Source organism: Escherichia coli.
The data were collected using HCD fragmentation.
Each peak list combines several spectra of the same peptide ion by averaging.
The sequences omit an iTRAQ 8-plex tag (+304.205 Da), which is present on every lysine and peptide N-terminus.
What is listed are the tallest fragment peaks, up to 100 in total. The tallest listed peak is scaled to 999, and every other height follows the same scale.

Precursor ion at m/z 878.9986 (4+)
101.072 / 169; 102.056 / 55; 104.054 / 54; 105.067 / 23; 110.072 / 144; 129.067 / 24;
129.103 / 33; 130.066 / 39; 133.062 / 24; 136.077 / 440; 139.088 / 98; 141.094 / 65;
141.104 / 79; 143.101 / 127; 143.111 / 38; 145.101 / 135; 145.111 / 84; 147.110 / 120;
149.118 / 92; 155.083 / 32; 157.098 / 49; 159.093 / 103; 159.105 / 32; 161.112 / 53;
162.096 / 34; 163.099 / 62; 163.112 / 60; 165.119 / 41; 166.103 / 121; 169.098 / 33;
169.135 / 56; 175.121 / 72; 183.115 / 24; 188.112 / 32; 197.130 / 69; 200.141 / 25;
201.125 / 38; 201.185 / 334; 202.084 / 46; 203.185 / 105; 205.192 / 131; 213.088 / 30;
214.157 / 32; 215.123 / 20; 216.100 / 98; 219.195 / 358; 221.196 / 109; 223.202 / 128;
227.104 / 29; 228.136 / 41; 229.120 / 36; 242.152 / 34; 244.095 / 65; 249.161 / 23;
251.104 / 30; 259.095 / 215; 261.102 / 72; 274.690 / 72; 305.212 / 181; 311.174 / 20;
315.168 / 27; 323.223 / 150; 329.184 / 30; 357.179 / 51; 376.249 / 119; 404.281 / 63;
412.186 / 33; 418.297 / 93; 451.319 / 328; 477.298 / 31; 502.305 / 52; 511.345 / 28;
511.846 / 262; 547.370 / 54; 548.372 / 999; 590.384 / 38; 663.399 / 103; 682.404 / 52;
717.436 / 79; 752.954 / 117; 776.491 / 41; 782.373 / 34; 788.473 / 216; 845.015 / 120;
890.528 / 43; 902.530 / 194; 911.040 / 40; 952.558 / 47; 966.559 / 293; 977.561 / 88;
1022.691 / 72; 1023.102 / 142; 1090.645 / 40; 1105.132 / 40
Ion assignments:
mz,ion
101.07,imm Q
102.06,imm E
136.08,imm Y
183.12,internal LS-H2O
200.14,internal NL-CO
201.13,internal LS
202.08,internal SN
213.09,internal DP
214.16,internal QL-CO
216.10,internal SQ
227.10,internal PE
228.14,internal NL
229.12,internal LD
242.15,internal QL
244.10,internal DQ
251.10,internal YS
274.69,y2++
305.21,tag ion
311.17,internal SQL-H2O
315.17,internal LSN
329.18,internal SQL
357.18,internal LDQ
376.25,b1
412.19,internal PEGQ
451.32,y1
477.30,b2
511.85,b4++
548.37,y2
590.38,b3
663.40,y3
717.44,b8++
752.95,b9++
776.49,y4
788.47,b10++
845.02,b11++
890.53,y5
902.53,b12++
966.56,b13++
977.56,y6
1022.69,b4
1023.10,b14++
1090.65,y7
Peptide: ATLKPEGQAALDQLYSQLSNLDPK
Reliability: very strong
Lower-ranked matches: none close
Mods: only the fixed ones; Monoisotopic mass: 3511.9654 Da; Explained intensity: 54%; Organism: Escherichia coli